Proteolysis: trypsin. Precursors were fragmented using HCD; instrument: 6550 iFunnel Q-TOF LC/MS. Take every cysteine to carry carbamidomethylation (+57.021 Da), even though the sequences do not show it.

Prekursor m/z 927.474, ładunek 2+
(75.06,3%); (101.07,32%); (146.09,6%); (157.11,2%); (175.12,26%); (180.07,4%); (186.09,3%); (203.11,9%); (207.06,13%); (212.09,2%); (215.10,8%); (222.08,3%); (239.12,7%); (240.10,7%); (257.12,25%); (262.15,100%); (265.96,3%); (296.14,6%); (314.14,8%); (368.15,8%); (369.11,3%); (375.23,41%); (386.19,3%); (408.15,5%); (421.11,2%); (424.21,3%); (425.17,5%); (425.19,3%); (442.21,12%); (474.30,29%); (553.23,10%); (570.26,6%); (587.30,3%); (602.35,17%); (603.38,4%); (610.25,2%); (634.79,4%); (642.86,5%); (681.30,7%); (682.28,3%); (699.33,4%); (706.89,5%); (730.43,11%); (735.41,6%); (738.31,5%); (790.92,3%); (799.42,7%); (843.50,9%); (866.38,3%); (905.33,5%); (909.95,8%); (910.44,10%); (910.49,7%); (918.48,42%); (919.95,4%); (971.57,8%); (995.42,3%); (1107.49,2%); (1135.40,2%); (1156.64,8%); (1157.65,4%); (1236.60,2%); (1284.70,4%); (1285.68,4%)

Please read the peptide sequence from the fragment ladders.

With m/z 927.474 and charge 2+, the precursor has a neutral mass of 1852.933 Da.

y series read C-terminus first; origin at water plus a proton (19.018):
y1 175.12: +156.10 = R
y2 262.15: +87.03 = S
y3 375.23: +113.08 = L/I
y4 474.30: +99.07 = V
y5 602.35: +128.05 = Q
y7 843.50: +241.15 = a mass that would fit L/I + Q
y8 971.57: +128.07 = Q
y10 1156.64: +185.07 = a mass that would fit A + N, or G + Q
y11 1284.70: +128.06 = Q
Remainder from the last y ion to MH+: 569.24 = a stretch of undetermined residues

The b series is read from the N-terminus and starts from a proton (1.007):
b2 257.12: +256.11 = perhaps Q + Q
b4 442.21: +185.09 = a mass that would fit A + N, or G + Q
b5 570.26: +128.05 = Q

So far the sequence reads <256.11><185.09>QQ<185.07>Q<241.15>QVLSR, with masses in place of the unread parts. L stands for leucine or isoleucine, which have the same mass.

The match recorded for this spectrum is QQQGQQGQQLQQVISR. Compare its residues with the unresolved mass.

Gap 256.11 -> QQ (256.117)
Gap 185.09 -> QG (185.080)
Gap 185.07 -> GQ (185.080)
Gap 241.15 -> LQ (241.143)
Whole peptide: calculated 1852.950 Da, measured 1852.933.

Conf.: high, 99%
Peak identities: 262.15 (y2) | 918.48 (p-18(2+)) | 375.23 (y3) | 101.07 (a1) | 474.30 (y4) | 175.12 (y1) | 257.12 (b2) | 602.35 (y5) | 442.21 (b4) | 730.43 (y6) | 553.23 (b5-17) | 843.50 (y7) | 1156.64 (y10) | 314.14 (int QQG) | 368.15 (b3-17) | 971.57 (y8) | 240.10 (b2-17) | 799.42 (y14(2+)) | 239.12 (b2-18) | 681.30 (b6-17) | 735.41 (y13(2+)) | 570.26 (b5) | 425.17 (b4-17) | 738.31 (b7-17) | 706.89 (y12(2+)) | 642.86 (y11(2+)) | 1284.70 (y11) | 866.38 (b8-17) | 790.92 (y14-17(2+)) | 157.11 (y1-18)